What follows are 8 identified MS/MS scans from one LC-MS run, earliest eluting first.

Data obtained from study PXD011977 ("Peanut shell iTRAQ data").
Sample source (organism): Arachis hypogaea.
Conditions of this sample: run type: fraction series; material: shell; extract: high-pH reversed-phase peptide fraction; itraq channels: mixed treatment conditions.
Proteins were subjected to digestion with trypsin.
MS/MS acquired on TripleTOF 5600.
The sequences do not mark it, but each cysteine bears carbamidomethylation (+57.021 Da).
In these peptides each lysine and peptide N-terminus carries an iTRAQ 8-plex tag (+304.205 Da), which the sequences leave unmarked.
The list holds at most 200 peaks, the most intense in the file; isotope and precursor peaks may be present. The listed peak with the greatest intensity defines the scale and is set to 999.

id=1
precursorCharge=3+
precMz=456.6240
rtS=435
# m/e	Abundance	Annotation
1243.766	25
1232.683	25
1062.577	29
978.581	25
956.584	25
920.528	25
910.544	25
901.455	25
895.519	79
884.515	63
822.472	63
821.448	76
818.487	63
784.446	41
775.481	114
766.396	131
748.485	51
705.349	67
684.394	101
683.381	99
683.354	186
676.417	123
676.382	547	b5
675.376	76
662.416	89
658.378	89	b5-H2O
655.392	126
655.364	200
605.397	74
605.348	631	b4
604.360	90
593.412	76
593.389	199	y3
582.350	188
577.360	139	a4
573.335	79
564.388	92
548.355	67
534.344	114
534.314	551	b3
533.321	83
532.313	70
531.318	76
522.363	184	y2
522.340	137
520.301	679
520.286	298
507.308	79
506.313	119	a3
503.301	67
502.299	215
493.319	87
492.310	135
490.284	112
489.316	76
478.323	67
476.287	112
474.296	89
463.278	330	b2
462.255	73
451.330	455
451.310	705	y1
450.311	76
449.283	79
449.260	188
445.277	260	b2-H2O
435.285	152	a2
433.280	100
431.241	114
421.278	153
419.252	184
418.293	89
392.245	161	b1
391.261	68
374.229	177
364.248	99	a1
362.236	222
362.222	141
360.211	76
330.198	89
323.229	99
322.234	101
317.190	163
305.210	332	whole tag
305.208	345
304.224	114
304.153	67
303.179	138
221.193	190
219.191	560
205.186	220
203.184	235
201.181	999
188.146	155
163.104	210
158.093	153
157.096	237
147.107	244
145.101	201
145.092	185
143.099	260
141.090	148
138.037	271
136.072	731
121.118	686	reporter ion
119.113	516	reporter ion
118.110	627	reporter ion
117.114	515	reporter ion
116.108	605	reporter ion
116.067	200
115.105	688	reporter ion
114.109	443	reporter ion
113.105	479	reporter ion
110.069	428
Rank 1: SAAAAVAAK
Match confidence: very strong, 99%
Elemental formula: C46[13C]14H106N16[15N]2O17 | Calculated mass: 1366.8394 Da | Precursor error: +7.9 ppm | Bonds covered: 8 of 8 | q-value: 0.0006 | Neutral mass: 1366.850 Da

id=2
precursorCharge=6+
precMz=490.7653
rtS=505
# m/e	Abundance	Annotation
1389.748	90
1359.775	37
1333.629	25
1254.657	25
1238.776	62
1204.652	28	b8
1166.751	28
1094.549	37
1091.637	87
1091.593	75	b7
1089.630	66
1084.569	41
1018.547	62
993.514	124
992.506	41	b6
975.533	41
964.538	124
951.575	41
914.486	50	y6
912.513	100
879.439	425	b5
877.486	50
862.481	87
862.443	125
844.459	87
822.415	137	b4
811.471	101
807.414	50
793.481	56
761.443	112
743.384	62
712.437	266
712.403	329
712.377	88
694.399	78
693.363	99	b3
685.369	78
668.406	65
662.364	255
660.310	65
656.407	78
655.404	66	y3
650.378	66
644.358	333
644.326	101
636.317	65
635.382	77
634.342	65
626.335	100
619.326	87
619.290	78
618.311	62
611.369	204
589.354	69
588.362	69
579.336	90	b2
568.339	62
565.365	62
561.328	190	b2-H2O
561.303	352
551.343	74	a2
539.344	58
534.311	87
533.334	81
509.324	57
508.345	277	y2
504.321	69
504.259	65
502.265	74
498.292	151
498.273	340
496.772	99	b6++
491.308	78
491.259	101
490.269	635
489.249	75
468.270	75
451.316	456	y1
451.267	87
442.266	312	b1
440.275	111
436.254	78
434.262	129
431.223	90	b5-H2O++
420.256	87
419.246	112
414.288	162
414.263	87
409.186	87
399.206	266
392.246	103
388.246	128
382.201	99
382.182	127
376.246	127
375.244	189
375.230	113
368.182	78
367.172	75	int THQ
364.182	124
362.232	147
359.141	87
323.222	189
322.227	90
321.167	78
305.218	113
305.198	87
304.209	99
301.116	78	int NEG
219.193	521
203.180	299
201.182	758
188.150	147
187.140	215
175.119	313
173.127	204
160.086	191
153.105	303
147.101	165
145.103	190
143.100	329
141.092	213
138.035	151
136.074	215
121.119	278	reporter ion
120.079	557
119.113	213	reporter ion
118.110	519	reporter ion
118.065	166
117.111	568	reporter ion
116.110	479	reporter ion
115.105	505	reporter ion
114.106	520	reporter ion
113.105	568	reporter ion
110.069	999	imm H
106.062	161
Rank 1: HHNEGIVLATHQQQQGSDFGK
Match confidence: very strong, 99%
Elemental formula: C113[13C]14H199N39[15N]2O39 | Calculated mass: 2938.5259 Da | Precursor error: +7.5 ppm | Bonds covered: 12 of 20 | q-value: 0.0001 | Neutral mass: 2938.548 Da

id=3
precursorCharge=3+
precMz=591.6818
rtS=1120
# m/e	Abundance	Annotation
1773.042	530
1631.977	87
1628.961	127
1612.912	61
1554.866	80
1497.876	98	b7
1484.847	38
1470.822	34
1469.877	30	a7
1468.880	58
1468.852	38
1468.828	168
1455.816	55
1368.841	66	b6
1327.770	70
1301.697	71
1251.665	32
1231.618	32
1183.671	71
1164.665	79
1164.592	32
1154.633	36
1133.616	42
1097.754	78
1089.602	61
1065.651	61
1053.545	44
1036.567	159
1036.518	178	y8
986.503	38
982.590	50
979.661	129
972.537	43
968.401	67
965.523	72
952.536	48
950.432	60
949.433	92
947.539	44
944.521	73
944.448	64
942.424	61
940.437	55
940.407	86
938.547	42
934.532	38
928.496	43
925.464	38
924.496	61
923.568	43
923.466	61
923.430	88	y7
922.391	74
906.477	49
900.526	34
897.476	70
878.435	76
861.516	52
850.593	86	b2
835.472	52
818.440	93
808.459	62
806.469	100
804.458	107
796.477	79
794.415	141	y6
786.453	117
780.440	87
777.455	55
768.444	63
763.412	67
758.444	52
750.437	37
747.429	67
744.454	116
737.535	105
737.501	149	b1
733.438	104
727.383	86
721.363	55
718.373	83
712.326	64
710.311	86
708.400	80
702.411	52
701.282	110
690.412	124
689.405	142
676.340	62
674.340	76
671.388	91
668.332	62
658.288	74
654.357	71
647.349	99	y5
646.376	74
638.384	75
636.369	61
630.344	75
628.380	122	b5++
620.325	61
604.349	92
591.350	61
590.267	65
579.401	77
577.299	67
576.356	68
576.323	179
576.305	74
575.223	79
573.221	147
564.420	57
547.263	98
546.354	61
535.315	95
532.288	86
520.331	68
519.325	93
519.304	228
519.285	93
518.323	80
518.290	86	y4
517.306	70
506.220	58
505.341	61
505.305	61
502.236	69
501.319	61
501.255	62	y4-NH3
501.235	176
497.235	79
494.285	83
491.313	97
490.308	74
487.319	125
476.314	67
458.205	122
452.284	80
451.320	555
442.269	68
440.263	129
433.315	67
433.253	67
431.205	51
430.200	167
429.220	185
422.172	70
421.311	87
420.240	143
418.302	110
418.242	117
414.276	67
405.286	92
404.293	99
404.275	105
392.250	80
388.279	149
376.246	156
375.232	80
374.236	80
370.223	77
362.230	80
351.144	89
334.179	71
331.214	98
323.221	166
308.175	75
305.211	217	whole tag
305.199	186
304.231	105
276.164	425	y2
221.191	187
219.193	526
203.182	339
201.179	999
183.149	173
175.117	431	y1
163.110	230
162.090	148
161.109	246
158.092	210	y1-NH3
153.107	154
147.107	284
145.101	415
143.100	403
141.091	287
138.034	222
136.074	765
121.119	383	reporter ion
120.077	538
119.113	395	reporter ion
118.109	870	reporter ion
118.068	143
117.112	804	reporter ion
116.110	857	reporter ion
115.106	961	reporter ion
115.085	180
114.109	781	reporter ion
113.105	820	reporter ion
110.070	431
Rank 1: KLEFELETR
Match confidence: strong, 90%
Elemental formula: C66[13C]14H133N19[15N]2O23 | Calculated mass: 1772.0294 Da | Precursor error: -3.3 ppm | Bonds covered: 8 of 8 | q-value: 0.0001 | Neutral mass: 1772.024 Da

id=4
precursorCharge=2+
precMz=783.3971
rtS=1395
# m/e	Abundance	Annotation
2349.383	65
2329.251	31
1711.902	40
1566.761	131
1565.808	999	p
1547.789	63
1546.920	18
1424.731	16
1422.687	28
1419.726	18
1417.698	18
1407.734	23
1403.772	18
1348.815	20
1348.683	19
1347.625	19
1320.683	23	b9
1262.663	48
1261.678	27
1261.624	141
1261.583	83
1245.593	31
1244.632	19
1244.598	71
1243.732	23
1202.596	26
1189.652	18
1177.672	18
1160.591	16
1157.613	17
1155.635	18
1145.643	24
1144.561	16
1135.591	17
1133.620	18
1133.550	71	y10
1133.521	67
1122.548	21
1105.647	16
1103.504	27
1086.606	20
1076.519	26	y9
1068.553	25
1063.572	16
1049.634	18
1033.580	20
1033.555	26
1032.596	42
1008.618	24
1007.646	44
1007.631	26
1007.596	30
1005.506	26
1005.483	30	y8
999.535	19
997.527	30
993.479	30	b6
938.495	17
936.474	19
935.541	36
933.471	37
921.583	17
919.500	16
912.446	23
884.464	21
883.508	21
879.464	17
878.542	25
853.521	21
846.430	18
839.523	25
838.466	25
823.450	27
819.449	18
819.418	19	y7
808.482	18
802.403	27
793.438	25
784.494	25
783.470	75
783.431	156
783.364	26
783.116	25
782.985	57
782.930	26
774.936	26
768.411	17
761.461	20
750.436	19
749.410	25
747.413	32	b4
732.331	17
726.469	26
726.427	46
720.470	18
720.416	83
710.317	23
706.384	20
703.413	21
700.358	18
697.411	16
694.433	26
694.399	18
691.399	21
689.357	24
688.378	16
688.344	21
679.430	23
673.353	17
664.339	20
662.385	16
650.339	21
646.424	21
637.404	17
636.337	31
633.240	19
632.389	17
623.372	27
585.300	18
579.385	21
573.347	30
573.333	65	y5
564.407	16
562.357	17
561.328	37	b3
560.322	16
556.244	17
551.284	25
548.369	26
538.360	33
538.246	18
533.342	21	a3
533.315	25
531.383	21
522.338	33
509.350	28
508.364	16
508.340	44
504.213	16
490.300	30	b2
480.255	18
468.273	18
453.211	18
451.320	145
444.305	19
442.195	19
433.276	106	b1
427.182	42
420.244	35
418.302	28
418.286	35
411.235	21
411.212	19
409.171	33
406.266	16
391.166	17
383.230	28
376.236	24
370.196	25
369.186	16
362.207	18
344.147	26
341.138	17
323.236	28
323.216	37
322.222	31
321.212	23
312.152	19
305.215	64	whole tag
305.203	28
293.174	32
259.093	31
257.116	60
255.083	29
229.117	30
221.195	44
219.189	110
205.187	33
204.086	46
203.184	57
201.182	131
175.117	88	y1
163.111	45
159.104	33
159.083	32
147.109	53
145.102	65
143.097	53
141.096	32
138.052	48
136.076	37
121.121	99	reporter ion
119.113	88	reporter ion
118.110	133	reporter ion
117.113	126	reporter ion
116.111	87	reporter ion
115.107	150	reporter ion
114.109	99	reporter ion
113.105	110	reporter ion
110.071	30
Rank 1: QGAWMDEVVAR
Match confidence: strong, 90%
Elemental formula: C61[13C]7H108N19[15N]O20S | Calculated mass: 1564.7975 Da | Precursor error: -11.4 ppm | Bonds covered: 7 of 10 | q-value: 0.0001 | Neutral mass: 1564.780 Da

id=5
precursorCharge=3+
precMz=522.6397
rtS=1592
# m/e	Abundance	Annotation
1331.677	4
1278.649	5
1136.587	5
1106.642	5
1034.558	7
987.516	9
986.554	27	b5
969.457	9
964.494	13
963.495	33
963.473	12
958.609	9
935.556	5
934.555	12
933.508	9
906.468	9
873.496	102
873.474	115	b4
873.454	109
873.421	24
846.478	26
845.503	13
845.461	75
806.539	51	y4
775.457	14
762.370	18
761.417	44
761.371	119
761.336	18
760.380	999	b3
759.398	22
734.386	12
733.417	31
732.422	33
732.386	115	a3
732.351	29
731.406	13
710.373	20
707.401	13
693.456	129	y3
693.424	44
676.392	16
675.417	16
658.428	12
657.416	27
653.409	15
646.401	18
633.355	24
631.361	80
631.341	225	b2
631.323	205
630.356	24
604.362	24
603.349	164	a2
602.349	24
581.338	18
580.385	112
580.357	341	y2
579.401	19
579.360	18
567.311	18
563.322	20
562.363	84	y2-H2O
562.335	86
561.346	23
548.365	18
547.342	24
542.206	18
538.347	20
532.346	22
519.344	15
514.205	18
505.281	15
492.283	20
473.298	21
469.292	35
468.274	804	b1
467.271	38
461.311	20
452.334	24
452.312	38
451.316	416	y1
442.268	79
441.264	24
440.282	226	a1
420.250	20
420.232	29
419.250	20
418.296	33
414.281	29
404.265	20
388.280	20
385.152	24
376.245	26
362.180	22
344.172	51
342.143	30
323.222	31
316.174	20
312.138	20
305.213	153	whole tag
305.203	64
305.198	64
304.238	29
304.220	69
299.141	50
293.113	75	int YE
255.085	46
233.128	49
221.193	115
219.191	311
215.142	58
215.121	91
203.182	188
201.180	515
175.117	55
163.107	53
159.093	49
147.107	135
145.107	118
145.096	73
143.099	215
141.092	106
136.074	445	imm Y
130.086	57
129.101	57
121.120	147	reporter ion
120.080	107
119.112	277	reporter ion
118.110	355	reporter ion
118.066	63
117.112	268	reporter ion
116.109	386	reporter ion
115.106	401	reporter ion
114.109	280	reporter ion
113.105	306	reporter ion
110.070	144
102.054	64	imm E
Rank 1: YYEILEK
Match confidence: very strong, 99%
Elemental formula: C60[13C]14H116N14[15N]2O20 | Calculated mass: 1564.8962 Da | Precursor error: +0.7 ppm | Bonds covered: 6 of 6 | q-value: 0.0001 | Neutral mass: 1564.897 Da

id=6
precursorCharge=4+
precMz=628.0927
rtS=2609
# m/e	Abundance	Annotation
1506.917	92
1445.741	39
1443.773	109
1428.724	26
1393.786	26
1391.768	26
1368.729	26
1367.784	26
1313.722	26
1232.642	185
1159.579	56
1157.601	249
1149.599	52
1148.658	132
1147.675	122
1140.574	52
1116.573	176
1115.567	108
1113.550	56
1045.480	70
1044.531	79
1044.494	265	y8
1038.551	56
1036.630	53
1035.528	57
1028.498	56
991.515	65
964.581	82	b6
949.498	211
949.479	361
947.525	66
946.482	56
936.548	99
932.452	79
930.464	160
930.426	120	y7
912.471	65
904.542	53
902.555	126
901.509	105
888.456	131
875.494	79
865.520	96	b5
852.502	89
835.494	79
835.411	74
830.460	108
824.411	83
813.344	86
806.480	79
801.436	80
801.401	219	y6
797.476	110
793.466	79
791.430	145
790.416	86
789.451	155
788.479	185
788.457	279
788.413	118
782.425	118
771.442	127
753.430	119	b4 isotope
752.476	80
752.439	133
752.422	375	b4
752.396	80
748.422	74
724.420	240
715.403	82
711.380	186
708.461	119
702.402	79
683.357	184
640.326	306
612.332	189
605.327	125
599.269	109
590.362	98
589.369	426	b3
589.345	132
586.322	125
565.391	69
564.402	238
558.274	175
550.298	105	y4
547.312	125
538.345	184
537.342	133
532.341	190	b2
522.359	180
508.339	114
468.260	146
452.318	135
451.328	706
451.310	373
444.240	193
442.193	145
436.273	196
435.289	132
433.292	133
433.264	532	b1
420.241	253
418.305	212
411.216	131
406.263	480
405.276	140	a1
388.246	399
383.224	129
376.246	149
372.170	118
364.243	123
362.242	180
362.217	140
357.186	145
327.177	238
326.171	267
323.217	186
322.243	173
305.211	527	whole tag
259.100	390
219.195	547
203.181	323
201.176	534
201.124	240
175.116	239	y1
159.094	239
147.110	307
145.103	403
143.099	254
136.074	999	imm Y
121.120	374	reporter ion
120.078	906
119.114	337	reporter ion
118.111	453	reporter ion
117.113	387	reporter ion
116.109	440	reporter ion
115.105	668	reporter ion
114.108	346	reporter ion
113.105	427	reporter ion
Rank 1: QVGYIVTSSLLNENHDFLR
Match confidence: very strong, 99%
Elemental formula: C105[13C]7H177N30[15N]O34 | Calculated mass: 2508.3279 Da | Precursor error: +5.5 ppm | Bonds covered: 11 of 18 | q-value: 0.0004 | Neutral mass: 2508.342 Da

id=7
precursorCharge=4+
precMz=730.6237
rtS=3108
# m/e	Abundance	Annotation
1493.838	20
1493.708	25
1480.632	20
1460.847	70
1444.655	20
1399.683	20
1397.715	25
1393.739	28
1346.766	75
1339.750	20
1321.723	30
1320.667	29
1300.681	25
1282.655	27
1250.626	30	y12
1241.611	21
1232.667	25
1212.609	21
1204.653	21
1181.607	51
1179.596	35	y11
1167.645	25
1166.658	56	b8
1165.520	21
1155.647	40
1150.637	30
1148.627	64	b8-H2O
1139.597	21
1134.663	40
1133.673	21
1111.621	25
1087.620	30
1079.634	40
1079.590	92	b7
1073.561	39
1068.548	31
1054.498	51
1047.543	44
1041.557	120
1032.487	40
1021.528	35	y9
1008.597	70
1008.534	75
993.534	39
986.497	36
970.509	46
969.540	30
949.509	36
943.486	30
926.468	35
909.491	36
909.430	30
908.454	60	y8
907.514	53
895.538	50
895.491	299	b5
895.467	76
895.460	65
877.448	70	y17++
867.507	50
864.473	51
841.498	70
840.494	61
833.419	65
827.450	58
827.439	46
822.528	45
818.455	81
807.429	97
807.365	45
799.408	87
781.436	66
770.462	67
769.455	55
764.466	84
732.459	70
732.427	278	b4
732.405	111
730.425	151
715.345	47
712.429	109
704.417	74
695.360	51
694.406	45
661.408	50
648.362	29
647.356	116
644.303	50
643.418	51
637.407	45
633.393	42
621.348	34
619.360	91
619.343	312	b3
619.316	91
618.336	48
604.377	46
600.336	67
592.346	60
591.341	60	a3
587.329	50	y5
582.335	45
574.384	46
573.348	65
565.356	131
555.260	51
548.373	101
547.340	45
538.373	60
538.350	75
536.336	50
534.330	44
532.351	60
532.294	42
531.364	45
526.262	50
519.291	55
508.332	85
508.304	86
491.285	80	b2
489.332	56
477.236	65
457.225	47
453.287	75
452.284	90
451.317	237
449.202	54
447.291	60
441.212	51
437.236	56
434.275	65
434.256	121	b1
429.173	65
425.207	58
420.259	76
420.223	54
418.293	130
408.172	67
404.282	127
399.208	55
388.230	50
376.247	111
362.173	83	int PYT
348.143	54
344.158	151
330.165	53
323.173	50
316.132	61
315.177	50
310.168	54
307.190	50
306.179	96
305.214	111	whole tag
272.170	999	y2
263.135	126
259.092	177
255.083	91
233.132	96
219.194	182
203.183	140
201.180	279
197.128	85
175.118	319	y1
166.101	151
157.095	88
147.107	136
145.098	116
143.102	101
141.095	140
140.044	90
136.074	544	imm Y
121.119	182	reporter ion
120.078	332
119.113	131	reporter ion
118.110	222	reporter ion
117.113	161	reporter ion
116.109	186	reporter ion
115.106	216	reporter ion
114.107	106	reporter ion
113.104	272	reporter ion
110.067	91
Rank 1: EGQIYLASPYTAAASALTGYVTDPR
Match confidence: strong, 90%
Elemental formula: C124[13C]7H203N32[15N]O42 | Calculated mass: 2918.4969 Da | Precursor error: -10.7 ppm | Bonds covered: 14 of 24 | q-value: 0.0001 | Neutral mass: 2918.466 Da

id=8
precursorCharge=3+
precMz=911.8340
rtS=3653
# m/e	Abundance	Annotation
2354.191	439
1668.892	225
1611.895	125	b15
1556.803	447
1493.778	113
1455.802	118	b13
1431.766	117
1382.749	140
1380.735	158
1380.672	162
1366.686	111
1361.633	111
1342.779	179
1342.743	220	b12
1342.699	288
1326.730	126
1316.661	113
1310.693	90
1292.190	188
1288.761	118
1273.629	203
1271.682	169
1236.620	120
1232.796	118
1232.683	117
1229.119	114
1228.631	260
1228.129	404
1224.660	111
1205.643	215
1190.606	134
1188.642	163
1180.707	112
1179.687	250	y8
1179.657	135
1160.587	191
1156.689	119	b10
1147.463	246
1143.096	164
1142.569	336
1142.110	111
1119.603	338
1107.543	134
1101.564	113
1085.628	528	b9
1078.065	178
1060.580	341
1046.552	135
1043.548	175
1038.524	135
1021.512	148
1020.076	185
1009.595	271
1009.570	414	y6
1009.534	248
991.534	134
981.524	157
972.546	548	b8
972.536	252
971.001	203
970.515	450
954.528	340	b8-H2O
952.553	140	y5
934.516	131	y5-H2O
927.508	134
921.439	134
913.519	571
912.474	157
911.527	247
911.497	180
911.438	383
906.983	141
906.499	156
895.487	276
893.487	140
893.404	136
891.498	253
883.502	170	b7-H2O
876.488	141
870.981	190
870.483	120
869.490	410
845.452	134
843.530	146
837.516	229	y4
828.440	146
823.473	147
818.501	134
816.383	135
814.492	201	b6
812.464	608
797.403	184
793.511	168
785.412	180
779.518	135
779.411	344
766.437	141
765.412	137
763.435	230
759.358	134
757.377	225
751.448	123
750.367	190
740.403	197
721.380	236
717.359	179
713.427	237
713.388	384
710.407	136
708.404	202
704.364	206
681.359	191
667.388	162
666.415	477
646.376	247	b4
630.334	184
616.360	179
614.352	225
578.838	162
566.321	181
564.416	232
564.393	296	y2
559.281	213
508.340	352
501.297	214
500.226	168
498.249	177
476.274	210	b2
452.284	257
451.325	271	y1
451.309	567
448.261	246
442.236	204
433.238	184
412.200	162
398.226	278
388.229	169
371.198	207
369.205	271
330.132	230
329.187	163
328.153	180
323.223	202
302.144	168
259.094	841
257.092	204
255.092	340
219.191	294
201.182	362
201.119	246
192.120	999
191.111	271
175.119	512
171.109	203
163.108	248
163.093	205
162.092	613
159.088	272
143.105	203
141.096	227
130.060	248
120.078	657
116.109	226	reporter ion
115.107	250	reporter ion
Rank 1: GNLGPASALAADIVGIGDSWLK
Match confidence: strong, 90%
Elemental formula: C109[13C]14H201N31[15N]2O36 | Calculated mass: 2732.5322 Da | Precursor error: -19.0 ppm | Bonds covered: 15 of 21 | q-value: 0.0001 | Neutral mass: 2732.480 Da